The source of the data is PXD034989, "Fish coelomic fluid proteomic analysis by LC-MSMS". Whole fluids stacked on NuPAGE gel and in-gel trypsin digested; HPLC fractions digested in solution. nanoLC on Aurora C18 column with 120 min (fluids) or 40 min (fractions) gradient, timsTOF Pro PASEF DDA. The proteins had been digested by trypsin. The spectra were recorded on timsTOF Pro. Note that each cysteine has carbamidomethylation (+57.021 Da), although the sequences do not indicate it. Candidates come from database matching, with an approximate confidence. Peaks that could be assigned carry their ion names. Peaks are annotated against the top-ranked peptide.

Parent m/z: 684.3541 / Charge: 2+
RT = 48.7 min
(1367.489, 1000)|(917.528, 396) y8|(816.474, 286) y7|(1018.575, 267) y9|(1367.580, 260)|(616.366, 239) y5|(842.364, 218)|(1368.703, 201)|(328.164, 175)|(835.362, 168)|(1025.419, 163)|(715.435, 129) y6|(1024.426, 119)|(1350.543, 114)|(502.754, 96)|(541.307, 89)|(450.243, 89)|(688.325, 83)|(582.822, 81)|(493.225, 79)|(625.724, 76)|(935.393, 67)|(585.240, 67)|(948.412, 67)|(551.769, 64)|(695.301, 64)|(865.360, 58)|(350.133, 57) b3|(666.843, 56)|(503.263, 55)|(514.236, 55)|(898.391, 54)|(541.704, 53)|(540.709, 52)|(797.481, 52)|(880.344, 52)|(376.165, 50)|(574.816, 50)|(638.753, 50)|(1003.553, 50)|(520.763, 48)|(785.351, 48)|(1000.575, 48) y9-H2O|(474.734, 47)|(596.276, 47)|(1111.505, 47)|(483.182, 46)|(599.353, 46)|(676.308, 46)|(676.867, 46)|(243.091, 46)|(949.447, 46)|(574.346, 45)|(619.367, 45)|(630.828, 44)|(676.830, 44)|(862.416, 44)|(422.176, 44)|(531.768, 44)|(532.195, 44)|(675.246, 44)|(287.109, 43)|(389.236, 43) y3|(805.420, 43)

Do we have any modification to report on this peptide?
No, none to report.

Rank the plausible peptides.
ADYTTTVQVLEK [very strong, 99%]

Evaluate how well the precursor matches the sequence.
From the calculated m/z, 684.3563, an error of -3.2 ppm follows.